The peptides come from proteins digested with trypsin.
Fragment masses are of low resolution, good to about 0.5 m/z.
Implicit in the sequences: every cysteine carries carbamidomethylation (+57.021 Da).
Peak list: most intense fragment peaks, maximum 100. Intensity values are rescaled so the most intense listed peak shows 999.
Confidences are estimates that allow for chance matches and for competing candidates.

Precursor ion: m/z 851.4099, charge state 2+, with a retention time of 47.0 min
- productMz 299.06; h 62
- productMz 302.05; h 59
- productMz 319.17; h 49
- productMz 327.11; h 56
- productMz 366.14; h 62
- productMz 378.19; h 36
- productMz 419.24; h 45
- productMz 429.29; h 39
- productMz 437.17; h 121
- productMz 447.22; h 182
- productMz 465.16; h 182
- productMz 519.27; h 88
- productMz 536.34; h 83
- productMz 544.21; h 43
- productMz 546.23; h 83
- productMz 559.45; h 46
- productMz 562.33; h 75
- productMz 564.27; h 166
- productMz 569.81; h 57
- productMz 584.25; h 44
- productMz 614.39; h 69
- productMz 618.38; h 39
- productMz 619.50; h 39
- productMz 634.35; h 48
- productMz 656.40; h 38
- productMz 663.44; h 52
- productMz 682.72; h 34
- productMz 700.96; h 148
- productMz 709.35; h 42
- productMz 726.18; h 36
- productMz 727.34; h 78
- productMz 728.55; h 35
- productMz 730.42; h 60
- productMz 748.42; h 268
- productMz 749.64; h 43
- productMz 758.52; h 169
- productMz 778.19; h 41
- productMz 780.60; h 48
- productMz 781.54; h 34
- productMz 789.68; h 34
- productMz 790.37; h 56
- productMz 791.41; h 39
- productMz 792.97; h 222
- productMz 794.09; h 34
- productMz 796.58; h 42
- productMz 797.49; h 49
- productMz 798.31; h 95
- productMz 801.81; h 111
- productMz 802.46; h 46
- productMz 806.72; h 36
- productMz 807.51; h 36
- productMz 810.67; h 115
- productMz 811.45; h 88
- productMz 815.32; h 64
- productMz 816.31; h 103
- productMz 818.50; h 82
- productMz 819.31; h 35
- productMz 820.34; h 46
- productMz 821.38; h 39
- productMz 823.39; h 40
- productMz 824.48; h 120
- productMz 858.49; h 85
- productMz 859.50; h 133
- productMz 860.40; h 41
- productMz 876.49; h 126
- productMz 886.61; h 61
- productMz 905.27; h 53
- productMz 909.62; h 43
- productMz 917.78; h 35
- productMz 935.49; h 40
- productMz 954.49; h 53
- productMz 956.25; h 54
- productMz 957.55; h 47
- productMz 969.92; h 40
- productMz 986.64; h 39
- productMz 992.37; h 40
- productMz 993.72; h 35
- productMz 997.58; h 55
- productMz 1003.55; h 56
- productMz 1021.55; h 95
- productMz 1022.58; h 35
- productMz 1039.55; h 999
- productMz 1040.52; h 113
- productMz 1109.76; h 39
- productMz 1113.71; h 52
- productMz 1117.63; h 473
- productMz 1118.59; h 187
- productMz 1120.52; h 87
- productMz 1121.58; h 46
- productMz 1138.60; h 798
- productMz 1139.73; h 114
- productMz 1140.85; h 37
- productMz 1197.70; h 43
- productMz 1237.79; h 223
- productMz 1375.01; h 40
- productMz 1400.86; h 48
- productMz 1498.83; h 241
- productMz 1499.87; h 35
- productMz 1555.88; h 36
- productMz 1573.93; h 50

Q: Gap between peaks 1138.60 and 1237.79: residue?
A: Here the gap is 99.19, a match for valine (V) with its residue mass of 99.07.

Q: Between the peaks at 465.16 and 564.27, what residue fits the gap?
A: Delta = 99.11; match: valine (V) (residue mass 99.07).

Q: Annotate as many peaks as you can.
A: 319.17 y3 +DGK; 562.33 y5 +DK; 748.42 y6 +W; 876.49 y7 +Q; 1039.55 y8 +Y; 1138.60 y9 +V; 569.81 y9++; 1237.79 y10 +V; 1400.86 y11 +Y; 700.96 y11++; 758.52 y12++ +D; 801.81 y13++ +S; 465.16 b4; 564.27 b5 +V; 663.44 b6 +V; 954.49 b8 +YQ; 1498.83 b12; 1555.88 b13 +G; 429.29 y4-H2O; 730.42 y6-H2O; 858.49 y7-H2O; 859.50 y7-NH3; 1021.55 y8-H2O; 1120.52 y9-H2O; 792.97 y13-H2O++; 546.23 b5-H2O; 437.17 a4; 536.34 a5; 447.22 b4-H2O or y4; 860.40 y7-NH3 isotope; 1040.52 y8 isotope; 1139.73 y9 isotope; 1499.87 b12 isotope

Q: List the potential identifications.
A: VSDYVVYQWDKDGK - 0.99

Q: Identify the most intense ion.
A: What appears at m/z 1039.55 is y8, namely the last 8 residues (YQWDKDGK), charge 1+.